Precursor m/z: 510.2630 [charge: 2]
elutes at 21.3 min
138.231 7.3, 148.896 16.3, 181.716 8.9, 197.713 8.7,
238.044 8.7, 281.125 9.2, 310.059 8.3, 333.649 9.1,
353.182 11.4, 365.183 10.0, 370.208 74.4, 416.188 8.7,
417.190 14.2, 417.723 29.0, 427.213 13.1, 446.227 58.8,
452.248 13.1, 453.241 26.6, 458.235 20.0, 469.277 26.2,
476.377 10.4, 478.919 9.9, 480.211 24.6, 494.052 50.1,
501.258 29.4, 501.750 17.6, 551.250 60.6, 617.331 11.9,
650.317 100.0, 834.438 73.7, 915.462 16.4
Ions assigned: y3 +MSK 365.183 | y4 +D 480.211 | y5 +A 551.250 | y6 +V 650.317 | y7 +K(+56.03) 834.438 | y7^2+ 417.723 | y8^2+ +A 453.241 | b3 +NAK(+56.03) 370.208 | b4 +V 469.277 | b3-NH3 353.182 | b4-NH3 452.248 | p-H2O^2+ 501.258 | p-NH3^2+ 501.750
Suggested sequence: NAK(+56.03)VADMSK
How sure: good, 90%
Mods: propionylation on K3
Elemental formula: C42H74N12O15S
Calculated mass: 1018.5117 Da
Precursor mass error: -0.3 ppm
Share of listed intensity explained: 63%
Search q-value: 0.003

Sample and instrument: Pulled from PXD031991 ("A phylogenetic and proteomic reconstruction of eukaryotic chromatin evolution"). The sample: organism: Acanthamoeba castellanii; extract: acid-extracted histones. For digestion, trypsin was used. Run on Orbitrap Fusion Lumos, fragmented with CID.